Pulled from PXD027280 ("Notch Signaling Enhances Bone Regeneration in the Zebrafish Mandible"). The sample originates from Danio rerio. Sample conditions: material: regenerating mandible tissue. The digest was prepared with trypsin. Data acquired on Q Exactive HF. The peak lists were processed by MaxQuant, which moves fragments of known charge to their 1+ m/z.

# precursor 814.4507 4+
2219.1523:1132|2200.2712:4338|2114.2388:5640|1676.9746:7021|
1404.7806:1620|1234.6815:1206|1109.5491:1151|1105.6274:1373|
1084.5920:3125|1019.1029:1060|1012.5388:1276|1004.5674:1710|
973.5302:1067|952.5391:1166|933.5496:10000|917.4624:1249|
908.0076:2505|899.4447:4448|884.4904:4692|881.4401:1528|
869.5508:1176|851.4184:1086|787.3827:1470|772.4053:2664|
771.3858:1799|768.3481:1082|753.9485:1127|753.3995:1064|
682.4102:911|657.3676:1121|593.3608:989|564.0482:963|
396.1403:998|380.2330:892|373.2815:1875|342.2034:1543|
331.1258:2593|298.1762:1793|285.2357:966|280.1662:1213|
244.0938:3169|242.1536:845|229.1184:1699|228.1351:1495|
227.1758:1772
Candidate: SENVQDLLLLDVTPLSLGIETAGGVM[Oxidation]TVLIK
Match confidence: good, 90%
Lower-ranked matches: none found
Mods: oxidation on M26
Chemical formula: C144H248N34O48S
Mass error: +0.2 ppm
Bond coverage: 10 of 30
Precursor neutral mass: 3253.774 Da
Residues whose order the peaks leave open: S1-N3, V4-L8, L10-T13, P14-L17, G18-I19, G23-V28, L29-K31
Peaks accounted for:
280.1662,VTP-H2O internal
298.1762,VTP internal
331.1258,b3
342.2034,DLL internal
373.2815,y3
768.3481,b7-H2O
869.5508,y9-CH4SO
881.4401,b8-H2O
899.4447,b8
908.0076,y18++
933.5496,y9
1004.5674,y10
1012.5388,b9
1105.6274,y11
1234.6815,y12
1404.7806,y14